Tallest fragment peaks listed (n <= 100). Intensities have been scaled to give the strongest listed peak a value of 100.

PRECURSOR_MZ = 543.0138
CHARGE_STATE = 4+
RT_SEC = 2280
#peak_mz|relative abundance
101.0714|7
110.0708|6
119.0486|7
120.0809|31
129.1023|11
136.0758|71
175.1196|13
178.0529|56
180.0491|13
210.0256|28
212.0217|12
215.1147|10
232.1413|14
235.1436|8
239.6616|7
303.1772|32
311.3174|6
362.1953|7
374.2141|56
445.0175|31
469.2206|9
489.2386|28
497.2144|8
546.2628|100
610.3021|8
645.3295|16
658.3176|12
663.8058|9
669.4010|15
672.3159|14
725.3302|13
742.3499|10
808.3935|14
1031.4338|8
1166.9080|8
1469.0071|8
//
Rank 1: QFTHIDKEQSFYVGDAAGR - 0.99
Elemental formula: C96H141N27O31; Calculated monoisotopic mass: 2168.0287 Da; Intensity explained: 64%; Bonds covered: 9 of 18; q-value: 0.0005; Precursor neutral mass: 2168.026 Da; Residues whose order the peaks leave open: Q1-D6, K7-F11
Explained peaks: [(175.1196, "y1"), (232.1413, "y2"), (303.1772, "y3"), (374.2141, "y4"), (489.2386, "y5"), (546.2628, "y6"), (645.3295, "y7"), (808.3935, "y8"), (742.3499, "b6"), (215.1147, "y2-NH3"), (497.2144, "b4-NH3"), (610.3021, "b5-NH3"), (725.3302, "b6-NH3"), (672.3159, "b11-H2O++"), (101.0714, "a1"), (110.0708, "Imm-H"), (120.0809, "Imm-F"), (136.0758, "Imm-Y")]

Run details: The proteins had been digested by trypsin. Instrument: Q Exactive; fragmentation: HCD.